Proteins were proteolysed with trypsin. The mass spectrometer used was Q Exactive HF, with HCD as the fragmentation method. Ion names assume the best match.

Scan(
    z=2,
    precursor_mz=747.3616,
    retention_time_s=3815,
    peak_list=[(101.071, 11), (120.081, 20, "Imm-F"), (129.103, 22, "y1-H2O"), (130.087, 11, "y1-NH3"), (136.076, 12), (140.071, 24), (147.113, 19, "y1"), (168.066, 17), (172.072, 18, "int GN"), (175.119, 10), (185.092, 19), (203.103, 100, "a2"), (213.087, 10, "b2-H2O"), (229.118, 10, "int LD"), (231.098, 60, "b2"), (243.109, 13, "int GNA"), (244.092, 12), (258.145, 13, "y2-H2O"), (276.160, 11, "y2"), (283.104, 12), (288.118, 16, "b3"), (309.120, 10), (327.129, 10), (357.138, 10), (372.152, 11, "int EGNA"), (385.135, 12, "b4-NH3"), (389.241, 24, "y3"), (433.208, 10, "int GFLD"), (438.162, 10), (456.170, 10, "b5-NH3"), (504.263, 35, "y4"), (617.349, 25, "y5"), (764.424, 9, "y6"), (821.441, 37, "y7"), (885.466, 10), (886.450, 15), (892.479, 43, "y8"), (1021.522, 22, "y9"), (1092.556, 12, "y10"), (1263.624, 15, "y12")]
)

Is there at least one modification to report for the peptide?
None.

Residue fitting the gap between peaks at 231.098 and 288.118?
The observed gap, 57.020, agrees with the residue mass of glycine (G), 57.021.

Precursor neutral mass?
With 1.00728 as the proton mass, (m/z − 1.00728) × 2 = 1492.709 Da.

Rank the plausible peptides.
1) TEGNAEAGFLDLEK, probability 99%

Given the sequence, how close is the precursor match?
The computed m/z is 747.3596; the error is therefore +2.7 ppm.